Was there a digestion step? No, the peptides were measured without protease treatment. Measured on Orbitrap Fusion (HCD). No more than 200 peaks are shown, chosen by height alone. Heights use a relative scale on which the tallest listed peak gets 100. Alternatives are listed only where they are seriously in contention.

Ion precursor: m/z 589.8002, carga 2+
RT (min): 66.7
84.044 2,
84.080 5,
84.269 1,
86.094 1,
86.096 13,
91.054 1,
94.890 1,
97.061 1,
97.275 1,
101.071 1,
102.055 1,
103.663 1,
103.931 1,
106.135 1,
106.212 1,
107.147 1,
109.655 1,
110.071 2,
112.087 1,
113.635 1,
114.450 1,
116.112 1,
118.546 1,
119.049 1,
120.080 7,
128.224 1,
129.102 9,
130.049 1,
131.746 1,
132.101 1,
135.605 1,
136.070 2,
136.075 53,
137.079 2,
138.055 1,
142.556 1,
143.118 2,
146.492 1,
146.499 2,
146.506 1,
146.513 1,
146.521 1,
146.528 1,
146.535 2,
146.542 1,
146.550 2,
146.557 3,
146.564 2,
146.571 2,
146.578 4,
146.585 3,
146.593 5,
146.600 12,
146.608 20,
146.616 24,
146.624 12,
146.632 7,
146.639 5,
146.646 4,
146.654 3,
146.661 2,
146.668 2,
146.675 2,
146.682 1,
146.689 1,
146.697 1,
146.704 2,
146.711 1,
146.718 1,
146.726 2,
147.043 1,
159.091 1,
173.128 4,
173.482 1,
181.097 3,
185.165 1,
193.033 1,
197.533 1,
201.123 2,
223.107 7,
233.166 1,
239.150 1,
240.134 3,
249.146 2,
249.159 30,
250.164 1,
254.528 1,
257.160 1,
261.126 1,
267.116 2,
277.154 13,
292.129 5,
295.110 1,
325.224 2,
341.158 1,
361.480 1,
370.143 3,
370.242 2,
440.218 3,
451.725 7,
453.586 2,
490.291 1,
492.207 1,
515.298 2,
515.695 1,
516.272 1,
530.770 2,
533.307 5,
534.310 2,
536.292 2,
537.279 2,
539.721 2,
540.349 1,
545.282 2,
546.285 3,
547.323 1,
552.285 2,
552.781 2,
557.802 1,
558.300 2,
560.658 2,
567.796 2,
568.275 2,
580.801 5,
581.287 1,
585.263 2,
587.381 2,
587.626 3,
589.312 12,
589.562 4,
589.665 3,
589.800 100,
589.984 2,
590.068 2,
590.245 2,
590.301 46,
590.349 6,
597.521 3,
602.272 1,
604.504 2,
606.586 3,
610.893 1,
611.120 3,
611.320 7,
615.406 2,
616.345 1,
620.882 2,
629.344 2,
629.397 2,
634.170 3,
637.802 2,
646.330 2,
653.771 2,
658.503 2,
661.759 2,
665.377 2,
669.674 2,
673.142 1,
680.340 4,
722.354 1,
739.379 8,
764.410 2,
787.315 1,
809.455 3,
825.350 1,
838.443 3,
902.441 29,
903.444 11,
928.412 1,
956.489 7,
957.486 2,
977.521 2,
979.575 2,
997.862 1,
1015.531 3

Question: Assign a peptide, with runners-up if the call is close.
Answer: YLYQKIM(+15.99)FG 99%

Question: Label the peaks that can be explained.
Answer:
589.800 → p++
136.075 → Imm-Y
249.159 → a2
902.441 → y7
277.154 → b2
86.096 → Imm-L/I
903.444 → y7 13C
739.379 → y6
956.489 → b7
120.080 → Imm-F
223.107 → y2
611.320 → y5
451.725 → y7++
292.129 → internal YQ
84.080 → Imm-K-NH3
533.307 → internal LYQK
838.443 → y7-CH4SO
809.455 → b6
370.143 → y3
440.218 → b3
1015.531 → y8
370.242 → internal QKI
957.486 → b7 13C
534.310 → internal LYQK 13C
84.044 → Imm-Q-NH3
568.275 → b4
267.116 → internal M(+15.99)F-CO
536.292 → internal KIM(+15.99)F
552.285 → b8++
137.079 → Imm-Y 13C
250.164 → a2 13C
557.802 → p-CH4SO++
722.354 → y6-NH3
295.110 → internal M(+15.99)F
547.323 → y5-CH4SO
261.126 → internal IM(+15.99)
581.287 → p-NH3++
257.160 → internal QK
101.071 → Imm-Q

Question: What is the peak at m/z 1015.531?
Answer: The signal at m/z 1015.531 is annotated y8: the last 8 residues (LYQKIMFG), charge 1+.

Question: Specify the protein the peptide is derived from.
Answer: Pescadillo homolog (PES1, O00541), residues 546 to 554.